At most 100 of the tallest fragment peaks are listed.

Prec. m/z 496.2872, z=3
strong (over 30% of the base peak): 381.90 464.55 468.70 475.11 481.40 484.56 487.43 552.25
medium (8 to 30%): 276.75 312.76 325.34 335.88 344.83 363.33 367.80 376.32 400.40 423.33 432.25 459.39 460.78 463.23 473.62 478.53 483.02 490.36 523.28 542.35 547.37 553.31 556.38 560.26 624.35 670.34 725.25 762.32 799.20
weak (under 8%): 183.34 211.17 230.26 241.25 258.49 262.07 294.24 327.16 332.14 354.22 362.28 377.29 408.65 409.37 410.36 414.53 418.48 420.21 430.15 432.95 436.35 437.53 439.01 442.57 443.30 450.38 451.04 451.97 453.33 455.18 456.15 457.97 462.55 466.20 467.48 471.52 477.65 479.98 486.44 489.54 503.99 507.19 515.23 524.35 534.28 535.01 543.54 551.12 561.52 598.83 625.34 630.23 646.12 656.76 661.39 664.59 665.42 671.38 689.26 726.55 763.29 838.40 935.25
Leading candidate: [TMT6plex]-NHAPITTM[Oxidation]K[TMT6plex]
Certainty: confident
Other candidates: none close
PTMs: a TMT 6/10/11-plex tag on the N-terminus, oxidation on M8 and a TMT 6/10/11-plex tag on K9
Formula: C59[13C]8H113N15[15N]2O18S
Calculated mass: 1485.8379 Da
Mass error: +1.2 ppm
Intensity explained: 39%
Backbone bonds with an ion: 7 of 8
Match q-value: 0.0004
Order taken from the database: N1-H2
Peak identities: 468.70 = y(6)^2+, 552.25 = b(3), 381.90 = b(5)^2+, 481.40 = b(2), 490.36 = parent-H2O^3+, 423.33 = b(6)-H2O^2+, 725.25 = y(4), 376.32 = y(1), 523.28 = y(2), 624.35 = y(3), 459.39 = y(6)-H2O^2+, 547.37 = b(8)-H2O^2+, 483.02 = b(7)^2+, 325.34 = b(4)^2+, 276.75 = b(3)^2+, 432.25 = b(6)^2+, 762.32 = b(5), 312.76 = y(3)^2+, 363.33 = y(4)^2+, 553.31 = b(3) isotope, 463.23 = b(2)-H2O, 556.38 = b(8)^2+, 625.34 = y(3) isotope, 377.29 = y(1) isotope, 838.40 = y(5), 763.29 = b(5) isotope

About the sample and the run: The analysed material came from Homo sapiens. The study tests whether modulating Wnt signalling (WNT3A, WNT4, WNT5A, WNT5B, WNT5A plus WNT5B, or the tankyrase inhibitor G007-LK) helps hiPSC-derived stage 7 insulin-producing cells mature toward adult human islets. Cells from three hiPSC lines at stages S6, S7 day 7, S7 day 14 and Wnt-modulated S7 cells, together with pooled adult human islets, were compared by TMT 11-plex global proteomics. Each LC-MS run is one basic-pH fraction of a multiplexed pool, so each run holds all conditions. The digestion used trypsin. Acquired on Orbitrap Fusion with CID. MS2 resolution: low (0.5 m/z tolerance).